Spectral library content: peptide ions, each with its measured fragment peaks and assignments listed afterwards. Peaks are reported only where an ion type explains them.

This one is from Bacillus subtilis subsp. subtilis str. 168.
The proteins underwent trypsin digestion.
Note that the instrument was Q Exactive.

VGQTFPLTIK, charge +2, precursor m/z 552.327
101.071; 49 = imm. Q,
120.081; 47 = imm. F,
129.103; 100 = a2,
130.087; 17 = y1-NH3,
147.113; 31 = y1,
157.097; 39 = b2,
186.087; 9 = int. GQ,
230.113; 5 = int. QT,
260.197; 13 = y2,
285.156; 18 = b3,
286.195; 5 = y5++,
294.180; 14 = int. PLT-H2O,
312.191; 16 = int. PLT,
358.212; 8 = int. FPL,
361.247; 21 = y3,
465.277; 13 = y8-H2O++,
571.383; 92 = y5,
718.451; 31 = y6,
819.505; 47 = y7,
1004.573; 24 = y9
Match confidence: 99%